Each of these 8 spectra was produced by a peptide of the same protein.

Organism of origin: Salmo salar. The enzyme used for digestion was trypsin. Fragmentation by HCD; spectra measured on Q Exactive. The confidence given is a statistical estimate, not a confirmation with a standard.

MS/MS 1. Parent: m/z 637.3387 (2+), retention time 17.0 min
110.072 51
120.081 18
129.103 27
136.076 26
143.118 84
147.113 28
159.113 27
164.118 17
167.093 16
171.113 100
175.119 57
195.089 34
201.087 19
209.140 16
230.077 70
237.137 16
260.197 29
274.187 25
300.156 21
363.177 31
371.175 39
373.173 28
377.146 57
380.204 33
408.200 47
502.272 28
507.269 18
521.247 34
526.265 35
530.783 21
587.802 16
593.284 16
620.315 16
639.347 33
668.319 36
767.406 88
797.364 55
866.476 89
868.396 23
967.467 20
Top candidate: VNGHVQLSTYR - 0.99
Peak labels:
110.072 51 H immonium
120.081 18 unassigned
129.103 27 unassigned
136.076 26 Y immonium
143.118 84 unassigned
147.113 28 unassigned
159.113 27 unassigned
164.118 17 unassigned
167.093 16 unassigned
171.113 100 unassigned
175.119 57 y1
195.089 34 unassigned
201.087 19 unassigned
209.140 16 unassigned
230.077 70 unassigned
237.137 16 unassigned
260.197 29 unassigned
274.187 25 unassigned
300.156 21 unassigned
363.177 31 unassigned
371.175 39 unassigned
373.173 28 unassigned
377.146 57 unassigned
380.204 33 a4
408.200 47 b4
502.272 28 y8^2
507.269 18 b5
521.247 34 unassigned
526.265 35 y4
530.783 21 y9^2
587.802 16 y10^2
593.284 16 unassigned
620.315 16 unassigned
639.347 33 y5
668.319 36 unassigned
767.406 88 y6
797.364 55 unassigned
866.476 89 y7
868.396 23 unassigned
967.467 20 unassigned

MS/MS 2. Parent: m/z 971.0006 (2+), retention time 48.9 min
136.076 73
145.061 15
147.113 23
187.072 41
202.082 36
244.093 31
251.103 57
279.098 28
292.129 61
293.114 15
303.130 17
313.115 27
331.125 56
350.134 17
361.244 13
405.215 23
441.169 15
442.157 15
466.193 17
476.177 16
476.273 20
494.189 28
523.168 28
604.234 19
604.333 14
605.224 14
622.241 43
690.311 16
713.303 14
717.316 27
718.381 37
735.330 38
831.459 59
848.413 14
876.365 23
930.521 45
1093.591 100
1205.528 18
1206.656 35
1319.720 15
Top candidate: SGGEYQLIYVLNQDTIK - 0.99
Peak labels:
136.076 73 Y immonium
145.061 15 b2
147.113 23 y1
187.072 41 internal GE
202.082 36 b3
244.093 31 internal QD
251.103 57 unassigned
279.098 28 unassigned
292.129 61 internal YQ
293.114 15 internal EY
303.130 17 a4
313.115 27 b4-18
331.125 56 b4
350.134 17 internal GEY
361.244 13 y3
405.215 23 internal YQL
441.169 15 unassigned
442.157 15 unassigned
466.193 17 a5
476.177 16 b5-18
476.273 20 y4
494.189 28 b5
523.168 28 unassigned
604.234 19 b6-18
604.333 14 y5
605.224 14 b6-17
622.241 43 b6
690.311 16 unassigned
713.303 14 unassigned
717.316 27 b7-18
718.381 37 y6
735.330 38 b7
831.459 59 y7
848.413 14 b8
876.365 23 unassigned
930.521 45 y8
1093.591 100 y9
1205.528 18 unassigned
1206.656 35 unassigned
1319.720 15 unassigned
Likely interfering peptide: DYEDVITEVYYQC[+57.0215]SR (2+), giving b2 279.098, b4 523.168, y5 713.303, y6 876.365, y9 1205.528

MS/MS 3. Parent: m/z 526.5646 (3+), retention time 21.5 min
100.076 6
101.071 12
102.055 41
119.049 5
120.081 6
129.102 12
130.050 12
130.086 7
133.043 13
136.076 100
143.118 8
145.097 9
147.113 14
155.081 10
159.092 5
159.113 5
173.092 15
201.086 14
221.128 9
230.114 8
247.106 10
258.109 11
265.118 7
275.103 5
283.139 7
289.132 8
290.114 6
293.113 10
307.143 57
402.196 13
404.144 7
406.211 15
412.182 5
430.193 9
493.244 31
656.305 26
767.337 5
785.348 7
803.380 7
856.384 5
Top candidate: ATQEYEAEYSVC[+57.0215]K - 0.99
Peak labels:
100.076 6 unassigned
101.071 12 Q immonium
102.055 41 E immonium
119.049 5 unassigned
120.081 6 unassigned
129.102 12 y1-18
130.050 12 unassigned
130.086 7 y1-17
133.043 13 C(cam) immonium
136.076 100 Y immonium
143.118 8 unassigned
145.097 9 a2
147.113 14 y1
155.081 10 b2-18
159.092 5 unassigned
159.113 5 unassigned
173.092 15 b2
201.086 14 internal EA
221.128 9 unassigned
230.114 8 internal TQ
247.106 10 unassigned
258.109 11 internal QE
265.118 7 internal EY-28
275.103 5 internal EY-18
283.139 7 b3-18
289.132 8 y2-18
290.114 6 y2-17
293.113 10 internal EY
307.143 57 y2
402.196 13 a4
404.144 7 unassigned
406.211 15 y3
412.182 5 b4-18
430.193 9 b4
493.244 31 y4
656.305 26 y5
767.337 5 y6-18
785.348 7 y6
803.380 7 unassigned
856.384 5 y7

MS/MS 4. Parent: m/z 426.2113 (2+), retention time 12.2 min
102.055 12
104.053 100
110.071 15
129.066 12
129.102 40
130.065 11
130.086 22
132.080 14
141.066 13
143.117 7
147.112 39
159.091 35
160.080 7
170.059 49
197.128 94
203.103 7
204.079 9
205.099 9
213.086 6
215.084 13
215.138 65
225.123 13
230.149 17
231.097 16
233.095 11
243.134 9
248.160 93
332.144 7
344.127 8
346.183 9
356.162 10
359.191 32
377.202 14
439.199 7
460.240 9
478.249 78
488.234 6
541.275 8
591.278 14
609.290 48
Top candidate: ELMTETK - 0.99
Peak labels:
102.055 12 a1
104.053 100 M immonium
110.071 15 unassigned
129.066 12 unassigned
129.102 40 y1-18
130.065 11 unassigned
130.086 22 y1-17
132.080 14 unassigned
141.066 13 unassigned
143.117 7 unassigned
147.112 39 y1
159.091 35 unassigned
160.080 7 unassigned
170.059 49 unassigned
197.128 94 unassigned
203.103 7 internal TE-28
204.079 9 unassigned
205.099 9 internal MT-28
213.086 6 internal TE-18
215.084 13 internal MT-18
215.138 65 a2
225.123 13 b2-18
230.149 17 y2-18
231.097 16 internal TE
233.095 11 internal MT
243.134 9 b2
248.160 93 y2
332.144 7 internal TET
344.127 8 unassigned
346.183 9 a3
356.162 10 b3-18
359.191 32 y3-18
377.202 14 y3
439.199 7 unassigned
460.240 9 y4-18
478.249 78 y4
488.234 6 unassigned
541.275 8 unassigned
591.278 14 y5-18
609.290 48 y5

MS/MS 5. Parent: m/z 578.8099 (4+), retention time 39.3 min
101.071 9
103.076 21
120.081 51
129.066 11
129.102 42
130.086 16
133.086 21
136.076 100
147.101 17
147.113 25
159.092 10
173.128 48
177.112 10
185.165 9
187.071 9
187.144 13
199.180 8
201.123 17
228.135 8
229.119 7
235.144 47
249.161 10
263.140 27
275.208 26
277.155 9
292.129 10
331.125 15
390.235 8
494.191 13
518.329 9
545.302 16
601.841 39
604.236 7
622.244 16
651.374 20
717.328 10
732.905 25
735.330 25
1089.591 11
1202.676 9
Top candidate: SGGEYQLIYVLNQDTIKDKK - 0.99
Peak labels:
101.071 9 Q immonium
103.076 21 unassigned
120.081 51 unassigned
129.066 11 unassigned
129.102 42 y1-18
130.086 16 y1-17
133.086 21 unassigned
136.076 100 Y immonium
147.101 17 unassigned
147.113 25 y1
159.092 10 unassigned
173.128 48 unassigned
177.112 10 unassigned
185.165 9 unassigned
187.071 9 internal GE
187.144 13 unassigned
199.180 8 unassigned
201.123 17 unassigned
228.135 8 internal LN
229.119 7 unassigned
235.144 47 internal YV-28
249.161 10 internal IY-28
263.140 27 internal YV
275.208 26 y2
277.155 9 internal IY
292.129 10 internal YQ
331.125 15 b4
390.235 8 y3
494.191 13 b5
518.329 9 y4
545.302 16 y9^2
601.841 39 y10^2
604.236 7 b6-18
622.244 16 b6
651.374 20 y11^2
717.328 10 unassigned
732.905 25 y12^2
735.330 25 b7
1089.591 11 y9
1202.676 9 y10

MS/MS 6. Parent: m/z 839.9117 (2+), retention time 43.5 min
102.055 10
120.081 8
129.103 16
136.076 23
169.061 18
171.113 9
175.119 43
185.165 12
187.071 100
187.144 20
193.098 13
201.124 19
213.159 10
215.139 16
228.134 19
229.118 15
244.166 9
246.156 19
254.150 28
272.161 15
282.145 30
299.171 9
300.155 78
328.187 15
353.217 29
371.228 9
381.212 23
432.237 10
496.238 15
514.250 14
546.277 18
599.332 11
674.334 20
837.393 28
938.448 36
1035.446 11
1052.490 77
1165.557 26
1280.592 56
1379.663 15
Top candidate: EGLVDINTYQNWAR - 0.99
Peak labels:
102.055 10 a1
120.081 8 unassigned
129.103 16 unassigned
136.076 23 Y immonium
169.061 18 b2-18
171.113 9 internal GL
175.119 43 y1
185.165 12 internal LV-28
187.071 100 b2
187.144 20 unassigned
193.098 13 unassigned
201.124 19 internal DI-28
213.159 10 internal LV
215.139 16 unassigned
228.134 19 internal IN
229.118 15 internal DI
244.166 9 unassigned
246.156 19 y2
254.150 28 unassigned
272.161 15 a3
282.145 30 b3-18
299.171 9 unassigned
300.155 78 b3
328.187 15 internal LVD
353.217 29 unassigned
371.228 9 unassigned
381.212 23 b4-18
432.237 10 y3
496.238 15 b5-18
514.250 14 b5
546.277 18 y4
599.332 11 unassigned
674.334 20 y5
837.393 28 y6
938.448 36 y7
1035.446 11 unassigned
1052.490 77 y8
1165.557 26 unassigned
1280.592 56 y10
1379.663 15 y11

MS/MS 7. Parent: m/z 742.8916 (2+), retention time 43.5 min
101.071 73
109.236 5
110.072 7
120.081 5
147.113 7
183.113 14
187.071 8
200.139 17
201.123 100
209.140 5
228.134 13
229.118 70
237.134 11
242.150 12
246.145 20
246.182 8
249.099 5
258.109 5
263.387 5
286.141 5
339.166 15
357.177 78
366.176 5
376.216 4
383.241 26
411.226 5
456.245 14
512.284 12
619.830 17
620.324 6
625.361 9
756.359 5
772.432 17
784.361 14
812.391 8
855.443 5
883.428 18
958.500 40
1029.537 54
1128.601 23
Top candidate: DLQVAGEFLEHVK - 0.99
Peak labels:
101.071 73 Q immonium
109.236 5 unassigned
110.072 7 H immonium
120.081 5 F immonium
147.113 7 y1
183.113 14 unassigned
187.071 8 internal GE
200.139 17 internal QV-28
201.123 100 a2
209.140 5 internal HV-28
228.134 13 internal QV
229.118 70 b2
237.134 11 internal HV
242.150 12 internal LQ
246.145 20 unassigned
246.182 8 y2
249.099 5 unassigned
258.109 5 internal AGE
263.387 5 unassigned
286.141 5 unassigned
339.166 15 b3-18
357.177 78 b3
366.176 5 internal EHV
376.216 4 unassigned
383.241 26 y3
411.226 5 unassigned
456.245 14 b4
512.284 12 y4
619.830 17 y11-18^2
620.324 6 y11-17^2
625.361 9 y5
756.359 5 unassigned
772.432 17 y6
784.361 14 unassigned
812.391 8 unassigned
855.443 5 unassigned
883.428 18 unassigned
958.500 40 y8
1029.537 54 y9
1128.601 23 y10

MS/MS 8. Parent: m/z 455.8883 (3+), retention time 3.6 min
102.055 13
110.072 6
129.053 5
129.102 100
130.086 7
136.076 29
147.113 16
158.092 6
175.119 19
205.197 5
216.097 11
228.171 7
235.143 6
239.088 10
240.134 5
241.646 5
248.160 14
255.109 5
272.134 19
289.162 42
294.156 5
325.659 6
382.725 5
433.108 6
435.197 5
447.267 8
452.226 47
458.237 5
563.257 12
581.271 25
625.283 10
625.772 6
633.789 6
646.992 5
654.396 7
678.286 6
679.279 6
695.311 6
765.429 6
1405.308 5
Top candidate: VKNTNNNEYNR - 0.99
Peak labels:
102.055 13 E immonium
110.072 6 unassigned
129.053 5 unassigned
129.102 100 unassigned
130.086 7 unassigned
136.076 29 Y immonium
147.113 16 unassigned
158.092 6 y1-17
175.119 19 y1
205.197 5 unassigned
216.097 11 internal NT
228.171 7 b2
235.143 6 unassigned
239.088 10 unassigned
240.134 5 unassigned
241.646 5 unassigned
248.160 14 unassigned
255.109 5 unassigned
272.134 19 y2-17
289.162 42 y2
294.156 5 unassigned
325.659 6 unassigned
382.725 5 unassigned
433.108 6 unassigned
435.197 5 y3-17
447.267 8 unassigned
452.226 47 y3
458.237 5 internal KNTN
563.257 12 y4-18
581.271 25 y4
625.283 10 y10-17^2
625.772 6 unassigned
633.789 6 y10^2
646.992 5 unassigned
654.396 7 unassigned
678.286 6 y5-17
679.279 6 unassigned
695.311 6 y5
765.429 6 unassigned
1405.308 5 unassigned

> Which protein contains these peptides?
Complement component C9 (c9, A0A1S3LT49).

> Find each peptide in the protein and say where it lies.
VKNTNNNEYNR (189-199), ELMTETK (231-237), VNGHVQLSTYR (295-305), DLQVAGEFLEHVK (310-322), SGGEYQLIYVLNQDTIK (350-366), SGGEYQLIYVLNQDTIKDKK (350-369), EGLVDINTYQNWAR (446-459), ATQEYEAEYSVCK (496-508).

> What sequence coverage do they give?
Out of 602 residues, 89; that is 15%.